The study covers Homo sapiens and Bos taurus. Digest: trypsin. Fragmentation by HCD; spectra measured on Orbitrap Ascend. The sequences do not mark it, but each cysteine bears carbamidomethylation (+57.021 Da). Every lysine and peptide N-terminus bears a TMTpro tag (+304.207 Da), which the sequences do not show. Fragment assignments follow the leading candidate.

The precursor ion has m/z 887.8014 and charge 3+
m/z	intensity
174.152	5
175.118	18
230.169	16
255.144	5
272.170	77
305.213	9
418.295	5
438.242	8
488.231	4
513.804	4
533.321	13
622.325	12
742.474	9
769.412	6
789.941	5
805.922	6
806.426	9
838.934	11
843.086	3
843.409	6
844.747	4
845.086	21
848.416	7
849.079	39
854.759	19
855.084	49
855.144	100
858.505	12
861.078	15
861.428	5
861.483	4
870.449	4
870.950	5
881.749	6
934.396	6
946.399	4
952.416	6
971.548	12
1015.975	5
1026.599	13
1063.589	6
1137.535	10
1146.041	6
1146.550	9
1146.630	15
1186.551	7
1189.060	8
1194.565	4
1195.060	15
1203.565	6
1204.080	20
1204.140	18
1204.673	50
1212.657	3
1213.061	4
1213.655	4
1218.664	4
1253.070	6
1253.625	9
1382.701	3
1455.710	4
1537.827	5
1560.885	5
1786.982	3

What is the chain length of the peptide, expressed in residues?
A total of 16 residues.

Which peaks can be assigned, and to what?
y1 at 175.118 | y2-NH3 at 255.144 | y2 at 272.170 | whole tag at 305.213 | y4-H3PO4 at 438.242 | b4 2+ at 513.804 | y6-H3PO4 at 622.325 | y12-H3PO4 2+ at 769.412 | y8-H3PO4 at 848.416 | precursor-H3PO4 3+ at 855.144 | b8 2+ at 858.505 | y14-H3PO4 2+ at 870.449 | y14-H3PO4 2+ M+1 at 870.950 | y8 at 946.399 | b10 2+ at 971.548 | b4 at 1026.599 | b12 2+ at 1063.589 | b14-H3PO4 2+ at 1146.630 | b6 at 1212.657 | b6 M+1 at 1213.655 | y12-H3PO4 at 1537.827

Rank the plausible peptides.
* SKSDGEAKPEPSPS[+79.9663]PR, probability 0.98

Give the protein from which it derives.
DNA (cytosine-5)-methyltransferase 1 (DNMT1, P26358, Homo sapiens), residues 141 to 156.